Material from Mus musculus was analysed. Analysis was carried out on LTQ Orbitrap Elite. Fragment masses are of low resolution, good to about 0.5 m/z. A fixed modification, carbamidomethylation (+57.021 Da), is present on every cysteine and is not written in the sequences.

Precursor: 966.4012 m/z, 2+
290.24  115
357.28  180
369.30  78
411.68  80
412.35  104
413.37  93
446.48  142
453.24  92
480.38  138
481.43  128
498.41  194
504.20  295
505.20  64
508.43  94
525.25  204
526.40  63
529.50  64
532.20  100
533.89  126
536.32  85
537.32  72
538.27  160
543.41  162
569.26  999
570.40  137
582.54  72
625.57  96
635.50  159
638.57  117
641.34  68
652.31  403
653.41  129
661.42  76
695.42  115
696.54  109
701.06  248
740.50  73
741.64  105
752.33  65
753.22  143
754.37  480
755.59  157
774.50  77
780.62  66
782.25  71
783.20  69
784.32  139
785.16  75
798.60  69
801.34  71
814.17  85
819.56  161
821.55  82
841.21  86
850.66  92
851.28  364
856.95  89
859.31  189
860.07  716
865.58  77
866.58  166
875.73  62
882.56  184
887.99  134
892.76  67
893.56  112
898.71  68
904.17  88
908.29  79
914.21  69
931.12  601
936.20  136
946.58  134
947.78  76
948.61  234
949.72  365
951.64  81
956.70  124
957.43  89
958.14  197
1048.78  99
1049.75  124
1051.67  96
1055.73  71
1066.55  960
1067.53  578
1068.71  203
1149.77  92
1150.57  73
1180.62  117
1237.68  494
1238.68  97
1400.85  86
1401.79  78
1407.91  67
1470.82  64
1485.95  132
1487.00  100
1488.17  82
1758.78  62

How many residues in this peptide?
17 amino acid residues.

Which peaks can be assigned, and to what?
- y4, 569.26
- y6 +GQ, 754.37
- y7 +Q, 882.56
- y9 +PS, 1066.55
- y9 2+, 533.89
- y10 +N, 1180.62
- y11 +G, 1237.68
- y12 +Y, 1400.85
- y12 2+, 701.06
- b4, 369.30
- b5 +Y, 532.20
- b6 +Y, 695.42
- b7 +G, 752.33
- b8 +N, 866.58
- y7-NH3, 865.58
- a5, 504.20
- precursor-H2O 2+, 957.43
- y4 13C, 570.40
- y9 13C, 1067.53
- y11 13C, 1238.68
- y12 13C, 1401.79

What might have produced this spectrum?
[-17.0265]-CAPGYYGNPSQGQPCHR
Probability: 0.99

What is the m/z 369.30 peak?
The peak at m/z 369.30 is b4: the first 4 residues (CAPG), charge 1+.

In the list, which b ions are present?
b4, b5, b6, b7 and b8.

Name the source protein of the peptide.
Basement membrane-specific heparan sulfate proteoglycan core protein (Hspg2, Q05793), residues 1249 to 1265.

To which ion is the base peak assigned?
Ion: y4. m/z: 569.26. Corresponds to the last 4 residues (PCHR), charge 1+.